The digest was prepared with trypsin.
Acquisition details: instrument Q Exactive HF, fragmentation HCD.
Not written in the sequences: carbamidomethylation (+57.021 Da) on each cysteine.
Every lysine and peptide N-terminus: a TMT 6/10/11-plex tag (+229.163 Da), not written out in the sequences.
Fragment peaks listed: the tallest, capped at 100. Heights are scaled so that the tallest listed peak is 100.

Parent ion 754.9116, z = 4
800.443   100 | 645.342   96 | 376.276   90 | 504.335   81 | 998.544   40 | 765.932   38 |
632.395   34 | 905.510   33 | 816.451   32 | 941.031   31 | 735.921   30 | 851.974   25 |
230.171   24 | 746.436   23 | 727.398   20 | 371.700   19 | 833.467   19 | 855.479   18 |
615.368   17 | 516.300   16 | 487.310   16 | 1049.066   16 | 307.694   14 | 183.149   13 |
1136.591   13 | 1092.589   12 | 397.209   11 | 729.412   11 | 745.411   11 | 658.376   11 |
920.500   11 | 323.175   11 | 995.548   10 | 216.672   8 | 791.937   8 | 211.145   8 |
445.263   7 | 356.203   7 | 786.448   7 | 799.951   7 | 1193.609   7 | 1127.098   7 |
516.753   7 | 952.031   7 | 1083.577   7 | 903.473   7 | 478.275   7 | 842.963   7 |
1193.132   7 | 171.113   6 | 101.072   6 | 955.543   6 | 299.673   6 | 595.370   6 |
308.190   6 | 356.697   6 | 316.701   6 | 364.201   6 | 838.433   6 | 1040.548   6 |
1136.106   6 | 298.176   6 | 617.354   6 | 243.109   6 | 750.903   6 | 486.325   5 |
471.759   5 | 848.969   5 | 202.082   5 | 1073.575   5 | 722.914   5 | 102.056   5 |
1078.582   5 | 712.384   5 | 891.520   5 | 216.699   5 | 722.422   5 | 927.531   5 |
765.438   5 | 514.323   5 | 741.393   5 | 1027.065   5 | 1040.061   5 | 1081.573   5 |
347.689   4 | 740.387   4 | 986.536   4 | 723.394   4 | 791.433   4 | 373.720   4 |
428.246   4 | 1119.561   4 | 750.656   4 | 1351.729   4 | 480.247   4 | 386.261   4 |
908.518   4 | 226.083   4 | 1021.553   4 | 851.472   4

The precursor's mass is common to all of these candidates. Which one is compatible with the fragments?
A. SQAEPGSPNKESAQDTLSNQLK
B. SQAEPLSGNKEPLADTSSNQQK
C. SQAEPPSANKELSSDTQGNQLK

Option B: SQAEPLSGNKEPLADTSSNQQK.

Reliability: 99%
Annotation:
mz,ion
376.276,y1
504.335,y2
632.395,y3
316.701,y3^2
746.436,y4
373.720,y4^2
833.467,y5
920.500,y6
1021.553,y7
1081.573,y16^2
791.433,y18^3
445.263,b2
516.300,b3
645.342,b4
855.479,b6
735.921,b10^2
800.443,b11^2
848.969,b12^2
905.510,b13^2
941.031,b14^2
998.544,b15^2
1049.066,b16^2
1092.589,b17^2
1136.106,b18^2
1193.132,b19^2
486.325,y2-18
487.310,y2-17
615.368,y3-17
308.190,y3-17^2
729.412,y4-17
816.451,y5-17
903.473,y6-17
1119.561,y8-17
791.937,b11-17^2
1040.061,b16-18^2
1040.548,b16-17^2
1083.577,b17-18^2
1127.098,b18-18^2
750.656,prec-17^4
183.149,PL-28 internal
202.082,SN internal
211.145,PL internal
243.109,NQ internal
298.176,PLS internal
397.209,PLAD internal
658.376,GNKE internal
101.072,immonium Q
102.056,immonium E
230.171,intact tag
750.903,prec-17^4 M+1